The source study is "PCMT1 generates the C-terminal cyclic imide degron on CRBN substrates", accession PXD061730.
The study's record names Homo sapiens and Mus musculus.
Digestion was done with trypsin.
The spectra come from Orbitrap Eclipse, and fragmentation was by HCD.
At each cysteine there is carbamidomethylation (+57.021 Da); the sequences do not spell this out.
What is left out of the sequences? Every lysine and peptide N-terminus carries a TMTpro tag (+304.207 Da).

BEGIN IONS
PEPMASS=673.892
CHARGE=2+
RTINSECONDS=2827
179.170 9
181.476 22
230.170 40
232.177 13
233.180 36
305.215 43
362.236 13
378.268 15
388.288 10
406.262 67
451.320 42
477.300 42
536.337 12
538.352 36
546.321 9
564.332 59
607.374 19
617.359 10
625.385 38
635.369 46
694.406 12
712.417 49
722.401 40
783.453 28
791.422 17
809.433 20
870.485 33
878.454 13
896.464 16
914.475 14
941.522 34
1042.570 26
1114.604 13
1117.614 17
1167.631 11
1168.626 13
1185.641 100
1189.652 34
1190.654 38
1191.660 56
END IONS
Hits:
- TASASSSK (0.99)
Theoretical neutral mass: 1345.7698 Da | Matched intensity: 60% | Bonds covered: 7 of 7 | Measured neutral mass: 1345.769 Da
Fragment assignments: {"451.320": "y1", "538.352": "y2", "625.385": "y3", "712.417": "y4", "783.453": "y5", "870.485": "y6", "941.522": "y7", "406.262": "b1", "477.300": "b2", "564.332": "b3", "635.369": "b4", "722.401": "b5", "809.433": "b6", "896.464": "b7", "607.374": "y3-H2O", "694.406": "y4-H2O", "546.321": "b3-H2O", "617.359": "b4-H2O", "791.422": "b6-H2O", "878.454": "b7-H2O", "378.268": "a1", "536.337": "a3", "305.215": "cleaved tag"}